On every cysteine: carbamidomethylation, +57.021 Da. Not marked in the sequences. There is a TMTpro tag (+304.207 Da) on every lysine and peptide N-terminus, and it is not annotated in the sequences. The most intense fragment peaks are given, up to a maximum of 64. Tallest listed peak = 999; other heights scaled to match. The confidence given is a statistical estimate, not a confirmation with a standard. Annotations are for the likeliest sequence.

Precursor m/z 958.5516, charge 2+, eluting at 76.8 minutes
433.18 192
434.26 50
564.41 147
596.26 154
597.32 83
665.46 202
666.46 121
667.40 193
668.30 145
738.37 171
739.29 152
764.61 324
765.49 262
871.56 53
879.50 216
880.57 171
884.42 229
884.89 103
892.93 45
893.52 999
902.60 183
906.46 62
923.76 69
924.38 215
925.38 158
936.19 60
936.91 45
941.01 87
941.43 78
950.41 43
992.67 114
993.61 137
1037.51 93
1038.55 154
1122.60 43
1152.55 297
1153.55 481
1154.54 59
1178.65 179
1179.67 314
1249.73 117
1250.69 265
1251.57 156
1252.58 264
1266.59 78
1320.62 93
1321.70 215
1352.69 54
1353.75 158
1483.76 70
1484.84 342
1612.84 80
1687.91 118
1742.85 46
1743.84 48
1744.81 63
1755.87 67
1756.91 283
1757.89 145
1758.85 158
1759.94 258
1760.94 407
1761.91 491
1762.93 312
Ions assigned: y2 +KI = 564.41, y3 +T = 665.46, y4 +V = 764.61, y5 +D = 879.50, y6 +L = 992.67, y8 +GE = 1178.65, y9 +A = 1249.73, y10 +A = 1320.62, y11 +Y = 1483.76, b1 +Q = 433.18, b2 +Y = 596.26, b3 +A = 667.40, b4 +A = 738.37, b6 +GE = 924.38, b7 +L = 1037.51, b8 +D = 1152.55, b10 +VT = 1352.69, b11++ +K = 892.93, b6-H2O = 906.46, b1 M+1 = 434.26, b6 M+1 = 925.38
Rank 1: QYAAGELDVTKI
Match confidence: confident
Theoretical neutral mass: 1915.0912 Da; Matched intensity: 28%; Bonds covered: 10 of 11; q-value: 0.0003; Protein match: 3-methylmercaptopropionyl-CoA ligase (DmdB) (KY5_3951c, A0A291QB85); Residues: 538-549; Precursor neutral mass: 1915.089 Da

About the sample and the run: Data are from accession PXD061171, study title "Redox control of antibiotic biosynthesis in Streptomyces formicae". Sample origin: Streptomyces formicae. Protease for the digest: trypsin. Peptides were fragmented with CID and the spectra were recorded on Orbitrap Eclipse. Fragment tolerance: 0.5 m/z.